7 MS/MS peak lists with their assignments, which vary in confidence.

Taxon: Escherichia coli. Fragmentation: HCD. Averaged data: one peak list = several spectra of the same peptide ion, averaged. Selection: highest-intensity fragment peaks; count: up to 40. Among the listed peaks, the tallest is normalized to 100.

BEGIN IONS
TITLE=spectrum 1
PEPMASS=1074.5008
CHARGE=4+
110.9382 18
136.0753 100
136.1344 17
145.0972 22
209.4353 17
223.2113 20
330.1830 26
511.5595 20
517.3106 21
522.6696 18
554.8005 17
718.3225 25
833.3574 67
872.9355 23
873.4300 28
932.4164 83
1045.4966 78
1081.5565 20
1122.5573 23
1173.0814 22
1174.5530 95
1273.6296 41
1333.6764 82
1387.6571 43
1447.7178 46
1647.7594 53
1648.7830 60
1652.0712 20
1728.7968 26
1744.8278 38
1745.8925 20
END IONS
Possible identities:
  SAIGFDRLFN[Deamidated]HLENNQSQSNGGYPPYNVELVDENHYR (0.50)
  SAIGFDRLFNHLENNQSQSN[Deamidated]GGYPPYNVELVDENHYR (0.30)
  SAIGFDRLFNHLEN[Deamidated]NQSQSNGGYPPYNVELVDENHYR (0.05)
  SAIGFDRLFNHLENN[Deamidated]QSQSNGGYPPYNVELVDENHYR (0.05)
Fragment matches (first sequence): 136.0753 [Y immonium], 718.3225 [y5], 833.3574 [y6], 872.9355 [y14++], 873.4300 [y14++ M+1], 932.4164 [y7], 1045.4966 [y8], 1122.5573 [b10], 1174.5530 [y9], 1273.6296 [y10], 1387.6571 [y11], 1647.7594 [y13], 1648.7830 [y13 M+1], 1744.8278 [y14]

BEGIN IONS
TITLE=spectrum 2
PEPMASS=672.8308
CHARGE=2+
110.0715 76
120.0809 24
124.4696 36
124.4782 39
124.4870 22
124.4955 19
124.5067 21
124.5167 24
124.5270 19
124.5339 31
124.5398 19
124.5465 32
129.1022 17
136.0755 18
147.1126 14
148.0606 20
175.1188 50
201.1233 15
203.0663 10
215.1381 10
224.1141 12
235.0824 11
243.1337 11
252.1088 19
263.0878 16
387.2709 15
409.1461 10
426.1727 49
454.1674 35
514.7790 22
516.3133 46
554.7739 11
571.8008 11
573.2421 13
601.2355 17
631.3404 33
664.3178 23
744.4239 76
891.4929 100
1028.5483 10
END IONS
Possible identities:
  SDNHFLDELVR (0.99)
Elemental formula: C58H89N17O20 | Explained intensity: 63% | Bonds covered: 8 of 10
Fragment matches: 110.0715 [H immonium], 120.0809 [F immonium], 175.1188 [y1], 203.0663 [b2], 215.1381 [internal-EL-CO], 224.1141 [internal-NH-CO], 243.1337 [internal-EL], 252.1088 [internal-NH], 387.2709 [y3], 426.1727 [a4], 454.1674 [b4], 514.7790 [y8++], 516.3133 [y4], 571.8008 [y9++], 573.2421 [a5], 601.2355 [b5], 631.3404 [y5], 664.3178 [precursor-NH3++], 744.4239 [y6], 891.4929 [y7], 1028.5483 [y8]

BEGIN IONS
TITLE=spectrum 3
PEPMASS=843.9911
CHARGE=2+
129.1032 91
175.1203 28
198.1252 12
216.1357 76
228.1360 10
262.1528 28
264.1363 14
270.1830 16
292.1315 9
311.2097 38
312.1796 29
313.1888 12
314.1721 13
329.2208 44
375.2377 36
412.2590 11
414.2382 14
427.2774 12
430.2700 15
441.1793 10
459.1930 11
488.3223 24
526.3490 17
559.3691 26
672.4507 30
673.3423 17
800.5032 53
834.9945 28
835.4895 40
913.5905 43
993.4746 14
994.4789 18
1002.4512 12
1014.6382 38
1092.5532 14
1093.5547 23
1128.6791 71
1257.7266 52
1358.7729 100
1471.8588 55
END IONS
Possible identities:
  SKLTENTLQLAIISR (0.99)
Elemental formula: C73H131N21O24 | Explained intensity: 69% | Bonds covered: 12 of 14
Fragment matches: 175.1203 [y1], 198.1252 [b2-H2O], 216.1357 [b2], 262.1528 [y2], 311.2097 [b3-H2O], 313.1888 [internal-QLA], 329.2208 [b3], 375.2377 [y3], 412.2590 [b4-H2O], 430.2700 [b4], 488.3223 [y4], 672.4507 [y6], 800.5032 [y7], 834.9945 [precursor-H2O++], 835.4895 [precursor-NH3++], 913.5905 [y8], 1014.6382 [y9], 1128.6791 [y10], 1257.7266 [y11], 1358.7729 [y12], 1471.8588 [y13]

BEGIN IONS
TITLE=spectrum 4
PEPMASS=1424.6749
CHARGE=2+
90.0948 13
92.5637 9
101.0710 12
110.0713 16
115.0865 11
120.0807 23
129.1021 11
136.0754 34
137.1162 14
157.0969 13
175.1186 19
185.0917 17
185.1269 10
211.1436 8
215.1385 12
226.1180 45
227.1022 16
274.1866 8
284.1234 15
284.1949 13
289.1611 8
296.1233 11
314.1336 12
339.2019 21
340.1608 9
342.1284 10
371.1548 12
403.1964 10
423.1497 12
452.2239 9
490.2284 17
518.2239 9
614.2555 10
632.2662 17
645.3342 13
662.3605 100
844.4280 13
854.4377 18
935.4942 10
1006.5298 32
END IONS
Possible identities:
  SPEGFNPQLFTSGTTYDASSVPLYNR (0.90)
Elemental formula: C127H186N32O43 | Explained intensity: 73% | Bonds covered: 11 of 25
Fragment matches: 101.0710 [Q immonium], 120.0807 [F immonium], 136.0754 [Y immonium], 157.0969 [a2], 175.1186 [y1], 185.0917 [b2], 211.1436 [internal-PL], 226.1180 [internal-PQ], 227.1022 [internal-PE], 284.1234 [internal-PEG], 289.1611 [y2], 296.1233 [b3-H2O], 314.1336 [b3], 339.2019 [internal-PQL], 340.1608 [internal-NPQ], 371.1548 [b4], 452.2239 [y3], 490.2284 [a5], 518.2239 [b5], 614.2555 [b6-H2O], 632.2662 [b6], 645.3342 [y5-NH3], 662.3605 [y5], 935.4942 [y8], 1006.5298 [y9]

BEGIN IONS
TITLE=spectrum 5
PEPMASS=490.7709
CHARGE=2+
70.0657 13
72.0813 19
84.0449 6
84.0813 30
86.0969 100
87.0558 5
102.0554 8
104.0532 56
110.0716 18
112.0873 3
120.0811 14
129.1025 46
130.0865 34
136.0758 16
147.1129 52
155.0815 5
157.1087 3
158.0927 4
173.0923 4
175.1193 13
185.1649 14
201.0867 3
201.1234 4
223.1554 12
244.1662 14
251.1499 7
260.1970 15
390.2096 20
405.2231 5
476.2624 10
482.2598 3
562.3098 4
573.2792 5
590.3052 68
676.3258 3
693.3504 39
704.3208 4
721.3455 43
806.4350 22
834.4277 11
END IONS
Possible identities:
  RTFANMLK (0.99)
Elemental formula: C43H73N13O11S | Explained intensity: 75% | Bonds covered: 5 of 7
Fragment matches: 84.0813 [K-NH3 immonium], 86.0969 [L/I immonium], 87.0558 [N immonium], 104.0532 [M immonium], 112.0873 [R-NH3 immonium], 120.0811 [F immonium], 129.1025 [y1-H2O], 130.0865 [y1-NH3], 147.1129 [y1], 260.1970 [y2], 405.2231 [b3], 476.2624 [b4], 482.2598 [precursor-NH3++], 562.3098 [a5], 573.2792 [b5-NH3], 590.3052 [b5], 693.3504 [a6], 704.3208 [b6-NH3], 721.3455 [b6], 806.4350 [a7], 834.4277 [b7]

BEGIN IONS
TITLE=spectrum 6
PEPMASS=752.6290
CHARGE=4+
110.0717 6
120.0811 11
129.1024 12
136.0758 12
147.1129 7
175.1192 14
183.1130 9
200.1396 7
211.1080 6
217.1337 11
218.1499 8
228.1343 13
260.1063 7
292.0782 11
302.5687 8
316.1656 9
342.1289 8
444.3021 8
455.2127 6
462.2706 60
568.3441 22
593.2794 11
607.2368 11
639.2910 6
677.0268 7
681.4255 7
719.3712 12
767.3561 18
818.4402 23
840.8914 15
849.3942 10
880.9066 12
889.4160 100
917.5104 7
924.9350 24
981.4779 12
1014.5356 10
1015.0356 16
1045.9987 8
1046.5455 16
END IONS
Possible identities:
  SFKDAGLVVEIAPFGGEC[Carbamidomethyl]SQNEIDRLR (0.90)
Elemental formula: C130H207N37O43S | Explained intensity: 51% | Bonds covered: 10 of 26
Fragment matches: 120.0811 [F immonium], 175.1192 [y1], 316.1656 [internal-APF], 444.3021 [y3], 593.2794 [y15+++], 719.3712 [b7], 767.3561 [y13++], 818.4402 [b8], 840.8914 [y14++], 880.9066 [y15-NH3++], 889.4160 [y15++], 917.5104 [b9], 924.9350 [y16++], 981.4779 [y17++], 1045.9987 [y18++], 1046.5455 [b10]

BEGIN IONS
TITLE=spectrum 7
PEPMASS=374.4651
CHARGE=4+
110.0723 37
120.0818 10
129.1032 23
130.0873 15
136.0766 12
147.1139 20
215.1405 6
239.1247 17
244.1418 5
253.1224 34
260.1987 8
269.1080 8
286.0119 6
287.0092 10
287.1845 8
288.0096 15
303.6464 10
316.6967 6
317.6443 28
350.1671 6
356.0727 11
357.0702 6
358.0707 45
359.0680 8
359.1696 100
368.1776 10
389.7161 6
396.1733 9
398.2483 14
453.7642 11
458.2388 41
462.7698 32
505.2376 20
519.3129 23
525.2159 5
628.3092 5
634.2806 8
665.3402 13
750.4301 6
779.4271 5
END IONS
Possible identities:
  RSDVIEIREHLK (0.99)
Elemental formula: C64H111N21O20 | Explained intensity: 50% | Bonds covered: 7 of 11
Fragment matches: 110.0723 [H immonium], 129.1032 [y1-H2O], 130.0873 [y1-NH3], 147.1139 [y1], 244.1418 [b2], 260.1987 [y2], 359.1696 [b3], 398.2483 [y6++], 453.7642 [y7-H2O++], 458.2388 [b4], 462.7698 [y7++], 519.3129 [y8++]